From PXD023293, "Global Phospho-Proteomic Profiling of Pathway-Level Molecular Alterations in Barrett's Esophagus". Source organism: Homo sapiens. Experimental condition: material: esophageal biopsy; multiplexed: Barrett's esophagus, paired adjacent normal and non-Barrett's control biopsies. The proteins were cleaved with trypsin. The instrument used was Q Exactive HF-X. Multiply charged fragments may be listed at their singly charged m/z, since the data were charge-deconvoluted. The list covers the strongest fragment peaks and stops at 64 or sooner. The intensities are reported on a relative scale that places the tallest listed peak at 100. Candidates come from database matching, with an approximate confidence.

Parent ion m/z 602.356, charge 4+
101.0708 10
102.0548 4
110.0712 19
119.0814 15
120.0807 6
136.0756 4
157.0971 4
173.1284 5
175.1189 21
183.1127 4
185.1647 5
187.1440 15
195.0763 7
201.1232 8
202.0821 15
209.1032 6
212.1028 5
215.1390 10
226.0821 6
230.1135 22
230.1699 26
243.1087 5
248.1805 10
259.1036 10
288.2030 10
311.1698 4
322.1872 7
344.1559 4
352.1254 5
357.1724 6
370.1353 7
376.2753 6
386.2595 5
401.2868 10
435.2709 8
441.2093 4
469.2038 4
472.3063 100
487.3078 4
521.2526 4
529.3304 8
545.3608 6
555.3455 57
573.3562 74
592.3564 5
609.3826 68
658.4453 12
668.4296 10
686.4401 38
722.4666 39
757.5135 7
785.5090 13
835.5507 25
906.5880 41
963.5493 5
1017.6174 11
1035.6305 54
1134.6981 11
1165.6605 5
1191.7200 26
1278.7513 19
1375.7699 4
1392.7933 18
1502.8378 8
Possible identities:
#1 NK(+229.16)TLVTQNSGVEALIHAILR, probability 0.98
Modified residues: a TMT 6/10/11-plex tag on K2
Formula: C103[13C]4H185N30[15N]O31
Theoretical neutral mass: 2405.3957 Da
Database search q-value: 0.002
From protein: Junction plakoglobin (JUP, P14923)
Location: 425-444
Taxon: Homo sapiens
Ion assignments:
101.0708 10 [Imm-Q]
102.0548 4 [Imm-E]
110.0712 19 [Imm-H]
119.0814 15 [none]
120.0807 6 [none]
136.0756 4 [none]
157.0971 4 [internal-GV]
173.1284 5 [internal-VT-CO]
175.1189 21 [y1]
183.1127 4 [internal-VT-H2O]
185.1647 5 [none]
187.1440 15 [internal-TL-CO]
195.0763 7 [none]
201.1232 8 [internal-VT]
202.0821 15 [internal-NS]
209.1032 6 [internal-HA]
212.1028 5 [internal-TQ-H2O]
215.1390 10 [internal-TL]
226.0821 6 [none]
230.1135 22 [internal-TQ]
230.1699 26 [cleaved tag]
243.1087 5 [internal-QN]
248.1805 10 [none]
259.1036 10 [internal-NSG]
288.2030 10 [y2]
311.1698 4 [none]
322.1872 7 [internal-IHA]
344.1559 4 [internal-TQN]
352.1254 5 [none]
357.1724 6 [none]
370.1353 7 [none]
376.2753 6 [none]
386.2595 5 [none]
401.2868 10 [y3]
435.2709 8 [b6-NH3^2+]
441.2093 4 [none]
469.2038 4 [none]
472.3063 100 [b2]
487.3078 4 [none]
521.2526 4 [none]
529.3304 8 [none]
545.3608 6 [a3]
555.3455 57 [b3-H2O]
573.3562 74 [b3]
592.3564 5 [y5-NH3]
609.3826 68 [y5]
658.4453 12 [a4]
668.4296 10 [b4-H2O]
686.4401 38 [b4]
722.4666 39 [y6]
757.5135 7 [a5]
785.5090 13 [b5]
835.5507 25 [y7]
906.5880 41 [y8]
963.5493 5 [none]
1017.6174 11 [y9-H2O]
1035.6305 54 [y9]
1134.6981 11 [y10]
1165.6605 5 [none]
1191.7200 26 [y11]
1278.7513 19 [y12]
1375.7699 4 [y13-NH3]
1392.7933 18 [y13]
1502.8378 8 [y14-H2O]